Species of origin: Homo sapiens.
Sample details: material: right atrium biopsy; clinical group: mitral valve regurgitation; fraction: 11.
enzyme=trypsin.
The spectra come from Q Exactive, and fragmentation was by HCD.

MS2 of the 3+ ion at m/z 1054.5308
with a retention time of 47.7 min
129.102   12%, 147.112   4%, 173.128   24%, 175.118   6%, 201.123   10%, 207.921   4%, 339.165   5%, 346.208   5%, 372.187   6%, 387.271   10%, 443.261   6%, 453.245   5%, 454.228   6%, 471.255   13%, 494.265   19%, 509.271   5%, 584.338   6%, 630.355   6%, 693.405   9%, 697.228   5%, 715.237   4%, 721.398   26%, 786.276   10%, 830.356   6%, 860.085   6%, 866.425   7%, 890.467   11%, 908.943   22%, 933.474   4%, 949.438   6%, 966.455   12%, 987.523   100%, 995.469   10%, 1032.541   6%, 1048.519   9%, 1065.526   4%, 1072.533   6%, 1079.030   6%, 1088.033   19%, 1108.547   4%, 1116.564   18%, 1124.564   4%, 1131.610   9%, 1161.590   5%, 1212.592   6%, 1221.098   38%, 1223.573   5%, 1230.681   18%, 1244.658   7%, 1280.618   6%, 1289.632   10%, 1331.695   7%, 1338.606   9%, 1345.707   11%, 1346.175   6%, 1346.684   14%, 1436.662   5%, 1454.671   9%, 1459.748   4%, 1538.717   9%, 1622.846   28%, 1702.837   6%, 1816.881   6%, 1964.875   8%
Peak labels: a2 = 173.128, y1 = 175.118, b2 = 201.123, b4 = 372.187, y3 = 387.271, a5 = 443.261, b5-H2O = 453.245, b5-NH3 = 454.228, b5 = 471.255, y9 2+ = 494.265, b6 = 584.338, y6 = 630.355, a7 = 693.405, b7 = 721.398, y8 = 890.467, y17 2+ = 908.943, b9 = 933.474, y18 2+ = 966.455, y9 = 987.523, b10 = 1032.541, precursor-H2O 3+ = 1048.519, y20 2+ = 1065.526, b21-H2O 2+ = 1079.030, b21 2+ = 1088.033, y10 = 1116.564, b11 = 1131.610, y23-NH3 2+ = 1212.592, y23 2+ = 1221.098, b12 = 1230.681, y11 = 1244.658, y24-H2O 2+ = 1280.618, y24 2+ = 1289.632, y12 = 1331.695, b13 = 1345.707, y25 2+ = 1346.175, y25 2+ isotope = 1346.684, b15 = 1459.748, b17 = 1702.837, y17 = 1816.881
Interpretation: SLGNVIHPDVVVN[Deamidated]GGQDQSKEPPYGADVLR
Confidence: 99%
Mods: deamidation on N13 | Theoretical neutral mass: 3160.5789 Da | Mass error: -2.6 ppm | Intensity explained: 74% | Bond coverage: 20 of 29 | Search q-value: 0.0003 | Protein: Isoleucine--tRNA ligase, mitochondrial (IARS2, Q9NSE4) | Protein positions: 668-697 | Precursor neutral mass: 3160.571 Da